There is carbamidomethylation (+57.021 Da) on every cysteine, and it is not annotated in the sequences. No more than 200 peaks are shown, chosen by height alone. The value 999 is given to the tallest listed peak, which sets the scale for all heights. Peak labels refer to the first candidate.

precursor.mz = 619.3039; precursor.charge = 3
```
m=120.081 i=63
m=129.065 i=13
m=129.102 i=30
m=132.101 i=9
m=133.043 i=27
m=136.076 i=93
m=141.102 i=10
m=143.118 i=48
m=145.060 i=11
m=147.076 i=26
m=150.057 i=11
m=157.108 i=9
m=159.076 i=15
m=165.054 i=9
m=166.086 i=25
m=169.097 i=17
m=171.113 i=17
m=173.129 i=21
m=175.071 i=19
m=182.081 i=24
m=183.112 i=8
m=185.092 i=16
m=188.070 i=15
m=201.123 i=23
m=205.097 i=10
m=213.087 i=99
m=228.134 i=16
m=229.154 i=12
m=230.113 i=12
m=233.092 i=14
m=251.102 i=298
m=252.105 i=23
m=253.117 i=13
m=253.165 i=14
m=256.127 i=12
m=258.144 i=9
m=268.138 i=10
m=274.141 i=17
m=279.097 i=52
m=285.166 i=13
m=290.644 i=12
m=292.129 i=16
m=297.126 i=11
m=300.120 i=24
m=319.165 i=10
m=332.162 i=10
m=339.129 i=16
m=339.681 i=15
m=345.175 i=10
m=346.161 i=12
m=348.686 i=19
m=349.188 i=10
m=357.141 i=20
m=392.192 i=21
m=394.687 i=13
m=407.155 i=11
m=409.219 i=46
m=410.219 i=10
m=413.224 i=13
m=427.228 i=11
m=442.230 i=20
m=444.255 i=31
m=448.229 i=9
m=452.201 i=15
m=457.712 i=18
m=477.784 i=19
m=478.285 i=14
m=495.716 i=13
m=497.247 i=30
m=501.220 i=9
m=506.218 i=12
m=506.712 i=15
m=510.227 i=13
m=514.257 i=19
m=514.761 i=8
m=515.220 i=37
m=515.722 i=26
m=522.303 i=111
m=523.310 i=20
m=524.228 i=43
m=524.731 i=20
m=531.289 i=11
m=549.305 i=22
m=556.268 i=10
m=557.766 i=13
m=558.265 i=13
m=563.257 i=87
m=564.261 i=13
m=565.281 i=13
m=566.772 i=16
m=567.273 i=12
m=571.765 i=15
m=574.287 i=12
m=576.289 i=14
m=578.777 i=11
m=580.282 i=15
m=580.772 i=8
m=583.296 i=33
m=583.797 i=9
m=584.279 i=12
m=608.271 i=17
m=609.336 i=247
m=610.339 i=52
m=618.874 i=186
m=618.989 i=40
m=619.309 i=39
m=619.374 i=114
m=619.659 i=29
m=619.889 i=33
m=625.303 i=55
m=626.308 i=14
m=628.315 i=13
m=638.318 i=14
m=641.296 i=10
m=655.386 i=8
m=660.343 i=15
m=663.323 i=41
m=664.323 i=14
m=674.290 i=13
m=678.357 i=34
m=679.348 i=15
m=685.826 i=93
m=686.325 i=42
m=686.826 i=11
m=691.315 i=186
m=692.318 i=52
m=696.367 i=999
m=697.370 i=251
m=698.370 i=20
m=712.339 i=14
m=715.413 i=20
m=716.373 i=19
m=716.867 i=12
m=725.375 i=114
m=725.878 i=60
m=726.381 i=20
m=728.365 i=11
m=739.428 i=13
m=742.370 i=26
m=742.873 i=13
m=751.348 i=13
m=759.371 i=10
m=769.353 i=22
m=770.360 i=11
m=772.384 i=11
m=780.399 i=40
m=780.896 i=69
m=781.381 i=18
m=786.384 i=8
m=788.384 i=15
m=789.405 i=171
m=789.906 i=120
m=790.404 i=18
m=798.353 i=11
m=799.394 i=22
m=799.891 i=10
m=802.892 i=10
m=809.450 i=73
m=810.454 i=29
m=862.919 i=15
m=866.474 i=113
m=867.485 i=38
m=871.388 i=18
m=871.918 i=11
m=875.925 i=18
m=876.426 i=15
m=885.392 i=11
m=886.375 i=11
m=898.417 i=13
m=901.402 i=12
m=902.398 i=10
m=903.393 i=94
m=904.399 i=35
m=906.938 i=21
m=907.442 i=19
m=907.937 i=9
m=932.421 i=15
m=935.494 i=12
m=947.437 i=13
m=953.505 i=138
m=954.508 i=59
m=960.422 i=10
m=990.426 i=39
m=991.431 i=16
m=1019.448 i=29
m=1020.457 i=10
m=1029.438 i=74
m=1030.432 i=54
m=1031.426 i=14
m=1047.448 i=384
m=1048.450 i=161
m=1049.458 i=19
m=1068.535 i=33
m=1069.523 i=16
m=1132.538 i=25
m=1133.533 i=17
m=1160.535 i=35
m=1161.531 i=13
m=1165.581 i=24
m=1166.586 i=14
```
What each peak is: 120.081 imm(F); 136.076 imm(Y); 143.118 int(GI-CO); 145.060 int(SG); 147.076 int(SS-CO); 166.086 y1; 171.113 int(GI); 173.129 int(IS-CO); 175.071 int(SS); 183.112 int(IS-H2O); 185.092 int(PD-CO); 201.123 int(IS); 213.087 int(PD); 251.102 a2; 252.105 a2 isotope; 253.117 y2; 258.144 int(SGI); 279.097 b2; 285.166 int(QR); 292.129 int(YQ); 300.120 int(PDS); 339.681 y6-H2O²⁺; 345.175 int(SGIS); 346.161 b5²⁺; 348.686 y6²⁺; 349.188 y6²⁺ isotope; 357.141 int(PDSG); 392.192 y3-NH3; 394.687 b6²⁺; 407.155 b3; 409.219 y3; 410.219 y3 isotope; 413.224 int(QRQ); 444.255 int(SSIR); 448.229 int(YQR); 452.201 b7²⁺; 495.716 b8²⁺; 497.247 int(RQPD); 515.220 b9-H2O²⁺; 515.722 b9-H2O²⁺ isotope; 522.303 y4; 523.310 y4 isotope; 524.228 b9²⁺; 524.731 b9²⁺ isotope; 563.257 b4; 564.261 b4 isotope; 571.765 b10-H2O²⁺; 574.287 y11-H2O²⁺; 576.289 int(YQRQ); 580.772 b10²⁺; 583.296 y11²⁺; 583.797 y11²⁺ isotope; 609.336 y5; 610.339 y5 isotope; 638.318 y12-H2O²⁺; 663.323 a5; 664.323 a5 isotope; 674.290 b5-NH3; 678.357 y6-H2O; 691.315 b5; 692.318 b5 isotope; 696.367 y6; 697.370 y6 isotope; 698.370 y6 2nd isotope; 716.373 y13-H2O²⁺; 725.375 y13²⁺; 725.878 y13²⁺ isotope; 726.381 y13²⁺ 2nd isotope; 780.399 y14-H2O²⁺; 780.896 y14-NH3²⁺; 789.405 y14²⁺; 789.906 y14²⁺ isotope; 790.404 y14²⁺ 2nd isotope; 809.450 y7; 810.454 y7 isotope; 866.474 y8; 885.392 b7-H2O; 886.375 b7-NH3; 903.393 b7; 904.399 b7 isotope; 935.494 y9-H2O; 953.505 y9; 954.508 y9 isotope; 990.426 b8; 991.431 b8 isotope; 1019.448 a9; 1020.457 a9 isotope; 1029.438 b9-H2O; 1047.448 b9; 1048.450 b9 isotope; 1049.458 b9 2nd isotope; 1068.535 y10; 1132.538 a10; 1133.533 a10 isotope; 1160.535 b10; 1161.531 b10 isotope; 1165.581 y11; 1166.586 y11 isotope
Sequence: DYQRQPDSGISSIRSF
Chance of being right: 0.99
Next best: n/a
Modifications: none
Theoretical neutral mass: 1854.8860 Da
Error: +2.1 ppm
Matched intensity: 74%
Backbone bonds with an ion: 14 of 15
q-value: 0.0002
Source protein: Dolichyl-diphosphooligosaccharide--protein glycosyltransferase subunit 1 (RPN1, P04843)
Species: Homo sapiens
Precursor neutral mass: 1854.890 Da

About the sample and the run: The sample under study is from Homo sapiens. The sample: strain: HEK 293T; extract: chymotrypsin digest. Protease used: chymotrypsin. MS/MS on Q Exactive, fragmentation by HCD.